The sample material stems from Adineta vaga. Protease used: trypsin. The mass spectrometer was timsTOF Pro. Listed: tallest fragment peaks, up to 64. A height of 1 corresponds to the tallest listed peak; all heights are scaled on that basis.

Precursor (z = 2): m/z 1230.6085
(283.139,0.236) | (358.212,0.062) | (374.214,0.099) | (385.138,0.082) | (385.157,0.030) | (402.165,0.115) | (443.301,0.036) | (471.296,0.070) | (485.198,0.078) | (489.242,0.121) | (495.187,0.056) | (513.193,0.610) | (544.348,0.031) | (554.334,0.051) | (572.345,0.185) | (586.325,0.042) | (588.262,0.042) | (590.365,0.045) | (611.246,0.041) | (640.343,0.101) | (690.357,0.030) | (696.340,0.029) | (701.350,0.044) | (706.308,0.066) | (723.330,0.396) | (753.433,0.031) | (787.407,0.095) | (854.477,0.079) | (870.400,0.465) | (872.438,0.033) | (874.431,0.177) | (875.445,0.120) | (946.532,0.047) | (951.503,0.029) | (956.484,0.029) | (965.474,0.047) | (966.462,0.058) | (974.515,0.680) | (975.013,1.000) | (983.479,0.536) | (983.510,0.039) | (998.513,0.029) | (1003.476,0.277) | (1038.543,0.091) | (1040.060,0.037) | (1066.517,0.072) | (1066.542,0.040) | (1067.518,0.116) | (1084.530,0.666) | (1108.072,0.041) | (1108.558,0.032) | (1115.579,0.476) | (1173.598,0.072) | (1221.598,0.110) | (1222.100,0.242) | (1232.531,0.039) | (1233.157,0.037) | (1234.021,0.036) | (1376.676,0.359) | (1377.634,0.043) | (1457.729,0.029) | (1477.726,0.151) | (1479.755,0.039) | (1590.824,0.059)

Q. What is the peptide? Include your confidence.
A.
- DDPGQPLFLTPYIESGQIDQAR - 0.99

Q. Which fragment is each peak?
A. 283.139 -> internal-PGQ; 358.212 -> internal-PLF; 374.214 -> y3; 385.138 -> b4; 402.165 -> internal-ESGQ; 471.296 -> internal-PLFL; 485.198 -> a5; 489.242 -> y4; 495.187 -> b5-18; 513.193 -> b5; 572.345 -> internal-PLFLT; 640.343 -> internal-PGQPLF; 706.308 -> b7-17; 723.330 -> b7; 787.407 -> y7; 870.400 -> b8; 874.431 -> y8; 965.474 -> b9-18; 966.462 -> b9-17; 974.515 -> y17(2+); 975.013 -> y17(2+) 13C; 983.479 -> b9; 1003.476 -> y9; 1038.543 -> y18(2+); 1066.517 -> b10-18; 1067.518 -> b10-17; 1084.530 -> b10; 1115.579 -> y20(2+); 1221.598 -> p-18(2+); 1222.100 -> p-17(2+); 1376.676 -> y12; 1457.729 -> b13; 1477.726 -> y13; 1590.824 -> y14

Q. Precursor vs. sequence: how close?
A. With a calculated m/z of 1230.6057, the error comes to +2.3 ppm.

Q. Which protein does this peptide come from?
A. Carboxypeptidase (IZO911_LOCUS21927, A0A818FT10, Adineta steineri), residues 40 to 61; number of other genes with the same peptide: 6.